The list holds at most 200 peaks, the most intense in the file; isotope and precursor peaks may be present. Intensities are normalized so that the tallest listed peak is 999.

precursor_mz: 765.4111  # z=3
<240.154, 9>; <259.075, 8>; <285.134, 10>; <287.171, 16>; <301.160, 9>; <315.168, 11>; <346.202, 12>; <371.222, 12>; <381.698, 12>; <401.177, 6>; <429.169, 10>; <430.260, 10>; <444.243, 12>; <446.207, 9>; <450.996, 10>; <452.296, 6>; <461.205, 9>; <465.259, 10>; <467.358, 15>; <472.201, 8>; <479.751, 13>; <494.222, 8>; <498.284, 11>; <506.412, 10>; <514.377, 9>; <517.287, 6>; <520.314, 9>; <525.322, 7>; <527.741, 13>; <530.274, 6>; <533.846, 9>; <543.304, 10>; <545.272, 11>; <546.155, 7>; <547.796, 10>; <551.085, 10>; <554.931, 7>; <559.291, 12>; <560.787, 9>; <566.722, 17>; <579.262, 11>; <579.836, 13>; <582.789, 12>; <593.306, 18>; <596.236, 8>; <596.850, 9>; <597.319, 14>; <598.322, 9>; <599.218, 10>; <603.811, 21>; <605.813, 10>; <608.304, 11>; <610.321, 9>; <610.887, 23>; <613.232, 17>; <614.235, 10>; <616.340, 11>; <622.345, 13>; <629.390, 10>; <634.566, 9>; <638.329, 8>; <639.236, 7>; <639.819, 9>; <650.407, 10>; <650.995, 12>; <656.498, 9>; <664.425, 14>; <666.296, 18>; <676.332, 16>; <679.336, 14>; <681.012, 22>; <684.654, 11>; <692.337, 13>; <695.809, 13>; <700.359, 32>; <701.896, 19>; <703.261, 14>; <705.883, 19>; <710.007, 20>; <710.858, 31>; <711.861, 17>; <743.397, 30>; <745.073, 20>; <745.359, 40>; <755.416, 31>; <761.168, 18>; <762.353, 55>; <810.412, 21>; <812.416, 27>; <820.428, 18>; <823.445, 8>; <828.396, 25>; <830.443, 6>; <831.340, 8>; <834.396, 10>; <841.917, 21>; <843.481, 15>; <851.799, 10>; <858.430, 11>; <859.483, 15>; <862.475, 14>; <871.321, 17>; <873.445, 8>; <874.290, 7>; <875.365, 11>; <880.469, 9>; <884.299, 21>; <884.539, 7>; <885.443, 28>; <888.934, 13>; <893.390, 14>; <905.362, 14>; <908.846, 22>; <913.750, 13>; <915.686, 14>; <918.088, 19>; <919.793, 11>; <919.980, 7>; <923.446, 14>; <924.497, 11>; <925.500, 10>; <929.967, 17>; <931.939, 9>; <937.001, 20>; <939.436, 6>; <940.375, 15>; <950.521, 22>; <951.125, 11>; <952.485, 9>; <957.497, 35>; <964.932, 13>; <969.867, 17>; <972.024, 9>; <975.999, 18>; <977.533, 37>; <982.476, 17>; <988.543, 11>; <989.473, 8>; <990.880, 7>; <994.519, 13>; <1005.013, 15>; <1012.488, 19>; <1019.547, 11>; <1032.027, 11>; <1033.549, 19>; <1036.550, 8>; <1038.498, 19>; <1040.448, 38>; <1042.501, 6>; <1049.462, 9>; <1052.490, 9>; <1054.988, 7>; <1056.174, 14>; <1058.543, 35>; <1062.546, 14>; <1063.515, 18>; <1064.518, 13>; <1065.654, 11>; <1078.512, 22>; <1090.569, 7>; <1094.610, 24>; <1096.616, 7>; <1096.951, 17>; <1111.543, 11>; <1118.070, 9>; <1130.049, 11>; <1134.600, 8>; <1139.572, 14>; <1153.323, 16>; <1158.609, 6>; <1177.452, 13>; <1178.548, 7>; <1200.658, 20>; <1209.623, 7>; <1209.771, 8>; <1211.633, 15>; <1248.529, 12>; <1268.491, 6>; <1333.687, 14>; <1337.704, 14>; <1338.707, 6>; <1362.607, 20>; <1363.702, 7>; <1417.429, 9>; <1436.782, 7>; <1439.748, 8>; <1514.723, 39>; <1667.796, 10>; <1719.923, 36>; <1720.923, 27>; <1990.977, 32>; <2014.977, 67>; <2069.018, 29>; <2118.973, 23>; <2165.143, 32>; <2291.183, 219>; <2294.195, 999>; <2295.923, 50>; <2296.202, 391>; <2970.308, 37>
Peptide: KEGFDPAIVKDPLFYLDAQK [60%]
Observed mass: 2293.211 Da
Ions assigned:
y3 346.202
y9++ 547.796
y10 1209.623
y11 1337.704
y12 1436.782
y15++ 859.483
b3 315.168
b7 745.359
b8 858.430
b9 957.497
b10++ 543.304
b13++ 705.883
a3 287.171
a8 830.443
p 2294.195
y11 13C 1338.707

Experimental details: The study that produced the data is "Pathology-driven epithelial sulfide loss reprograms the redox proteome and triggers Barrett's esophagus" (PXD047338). Taxonomy: Homo sapiens. Experimental condition: material: esophageal biopsy. Peptides were produced with trypsin as the protease. The peptides were measured on timsTOF Pro 2.